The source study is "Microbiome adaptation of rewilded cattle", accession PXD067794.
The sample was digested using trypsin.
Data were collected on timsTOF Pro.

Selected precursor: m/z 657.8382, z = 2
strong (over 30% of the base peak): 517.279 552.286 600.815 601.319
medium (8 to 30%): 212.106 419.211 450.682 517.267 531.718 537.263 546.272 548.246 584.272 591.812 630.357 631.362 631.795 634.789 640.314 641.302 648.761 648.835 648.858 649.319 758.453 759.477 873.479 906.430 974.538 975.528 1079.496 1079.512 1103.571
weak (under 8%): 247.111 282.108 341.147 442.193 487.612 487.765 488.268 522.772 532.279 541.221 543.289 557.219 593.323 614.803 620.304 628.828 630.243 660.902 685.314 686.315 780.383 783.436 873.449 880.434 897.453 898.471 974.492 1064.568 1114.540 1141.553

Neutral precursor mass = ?
Multiplying (m/z − 1.00728) by 2 gives a neutral mass of 1313.662 Da.

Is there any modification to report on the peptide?
Yes, this peptide has deamidation on Q3.

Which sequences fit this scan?
1) NPQ[Deamidated]TDKLVNER, 0.99

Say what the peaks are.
{"601.319": "y10++ isotope", "600.815": "y10++", "552.286": "y9++", "648.835": "parent-H2O++", "649.319": "parent-NH3++", "630.357": "y5", "974.538": "y8", "517.267": "y4", "591.812": "y10-H2O++", "873.479": "y7", "212.106": "b2", "1103.571": "y9", "758.453": "y6", "557.219": "b5", "685.314": "b6", "880.434": "b8-NH3", "780.383": "b7-H2O", "543.289": "y9-H2O++", "341.147": "b3", "442.193": "b4", "487.765": "y8++"}

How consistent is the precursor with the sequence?
A theoretical m/z of 657.8360 puts the error at +3.3 ppm.

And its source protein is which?
Sodium/potassium-transporting ATPase subunit alpha-1 (ATP1A1, Q08DA1), residues 836 to 846 (not unique: other genes encoding it, 1).

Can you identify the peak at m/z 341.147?
m/z 341.147 is b3: the first 3 residues (NPQ), charge 1+.